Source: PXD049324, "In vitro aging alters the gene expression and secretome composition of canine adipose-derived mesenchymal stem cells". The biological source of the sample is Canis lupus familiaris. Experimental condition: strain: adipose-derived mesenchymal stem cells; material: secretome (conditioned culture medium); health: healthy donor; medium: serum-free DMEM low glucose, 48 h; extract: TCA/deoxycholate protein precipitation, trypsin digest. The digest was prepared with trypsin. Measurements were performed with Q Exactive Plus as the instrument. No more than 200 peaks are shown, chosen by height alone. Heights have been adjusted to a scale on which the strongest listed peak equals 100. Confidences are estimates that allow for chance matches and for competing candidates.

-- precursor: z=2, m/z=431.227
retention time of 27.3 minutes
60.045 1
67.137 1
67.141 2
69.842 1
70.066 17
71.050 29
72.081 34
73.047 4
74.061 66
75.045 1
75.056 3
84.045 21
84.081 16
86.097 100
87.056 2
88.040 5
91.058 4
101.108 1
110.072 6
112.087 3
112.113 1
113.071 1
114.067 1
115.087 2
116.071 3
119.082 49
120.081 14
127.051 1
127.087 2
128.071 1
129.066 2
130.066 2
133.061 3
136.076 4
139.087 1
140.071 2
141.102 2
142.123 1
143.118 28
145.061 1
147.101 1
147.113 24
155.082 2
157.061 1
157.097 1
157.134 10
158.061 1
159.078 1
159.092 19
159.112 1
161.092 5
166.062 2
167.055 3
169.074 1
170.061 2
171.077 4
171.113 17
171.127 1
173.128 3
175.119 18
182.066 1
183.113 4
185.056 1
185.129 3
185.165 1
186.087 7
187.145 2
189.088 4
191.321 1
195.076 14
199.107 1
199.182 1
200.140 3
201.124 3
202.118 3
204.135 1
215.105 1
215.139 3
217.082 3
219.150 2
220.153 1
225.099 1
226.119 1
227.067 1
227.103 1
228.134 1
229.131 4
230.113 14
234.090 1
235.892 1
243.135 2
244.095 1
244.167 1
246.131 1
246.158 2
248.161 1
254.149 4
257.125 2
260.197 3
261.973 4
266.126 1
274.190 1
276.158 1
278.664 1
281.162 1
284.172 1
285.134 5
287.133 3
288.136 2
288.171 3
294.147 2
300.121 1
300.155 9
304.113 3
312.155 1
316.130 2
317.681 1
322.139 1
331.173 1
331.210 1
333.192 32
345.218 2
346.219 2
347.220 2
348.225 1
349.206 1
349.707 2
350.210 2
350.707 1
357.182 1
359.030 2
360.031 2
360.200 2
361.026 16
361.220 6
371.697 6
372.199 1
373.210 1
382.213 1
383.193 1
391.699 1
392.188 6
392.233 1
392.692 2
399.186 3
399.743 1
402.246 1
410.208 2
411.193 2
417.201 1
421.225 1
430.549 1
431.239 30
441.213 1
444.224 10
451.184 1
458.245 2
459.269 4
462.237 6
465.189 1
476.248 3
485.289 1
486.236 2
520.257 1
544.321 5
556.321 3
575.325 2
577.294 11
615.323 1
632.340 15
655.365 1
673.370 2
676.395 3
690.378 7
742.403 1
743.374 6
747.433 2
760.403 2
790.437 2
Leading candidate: TQGIEWK
P(correct): 99%
Not ruled out: n/a
Modified residues: none
Elemental formula: C39H60N10O12
Matched intensity: 39%
Bonds covered: 6 of 6
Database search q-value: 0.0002
Protein: Calpain-2 catalytic subunit (CAPN2, A0A8C0SUD0)
Precursor neutral mass: 860.439 Da
Residues the ladder does not order: none
Peaks accounted for: 74.06 (a1); 84.05 (imm(E-H2O)); 84.08 (imm(K-NH3)); 86.10 (imm(L/I)); 101.11 (imm(K)); 147.11 (y1); 159.09 (imm(W)); 202.12 (a2); 230.11 (b2); 287.13 (b3); 300.16 (internal GIE); 333.19 (y2); 371.70 (y6-H2O^2+); 372.20 (y6-H2O^2+ 13C); 382.21 (b4-H2O); 383.19 (b4-NH3); 444.22 (y3-H2O); 462.24 (y3); 486.24 (internal GIEW); 575.33 (y4); 615.32 (y5-NH3); 632.34 (y5); 743.37 (y6-NH3); 760.40 (y6)
Probably co-isolated: GIITDSVR, 2+, precursor 430.75. Ions: 171.11 (b2); 175.12 (y1); 274.19 (y2); 361.22 (y3); 476.25 (y4); 577.29 (y5); 690.38 (y6)